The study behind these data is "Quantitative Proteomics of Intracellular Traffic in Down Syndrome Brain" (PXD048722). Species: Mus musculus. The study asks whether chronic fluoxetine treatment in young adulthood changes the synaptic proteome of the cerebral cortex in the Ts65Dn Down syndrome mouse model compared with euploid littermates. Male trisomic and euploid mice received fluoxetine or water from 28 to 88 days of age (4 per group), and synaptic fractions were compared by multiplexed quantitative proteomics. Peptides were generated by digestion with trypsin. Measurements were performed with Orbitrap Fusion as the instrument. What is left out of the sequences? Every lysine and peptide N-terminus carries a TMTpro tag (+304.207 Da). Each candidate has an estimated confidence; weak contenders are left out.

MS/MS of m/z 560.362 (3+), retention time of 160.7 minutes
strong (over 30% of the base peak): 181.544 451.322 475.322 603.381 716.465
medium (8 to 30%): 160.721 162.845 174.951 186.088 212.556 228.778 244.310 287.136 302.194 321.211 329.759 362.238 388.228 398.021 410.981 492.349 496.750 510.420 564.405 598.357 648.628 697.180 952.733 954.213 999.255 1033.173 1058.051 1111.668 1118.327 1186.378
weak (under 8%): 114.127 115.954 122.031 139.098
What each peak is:
y1 451.322
y2 564.405
b1 362.238
b2 475.322
b3 603.381
b4 716.465
GQT internal 287.136
Rank 1: GLQILGQTLK - 99%
Elemental formula: C64[13C]14H137N15[15N]4O20; Matched intensity: 39%; Backbone bonds with an ion: 6 of 9; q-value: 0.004; Precursor neutral mass: 1678.064 Da; Residues whose order the peaks leave open: L5-T8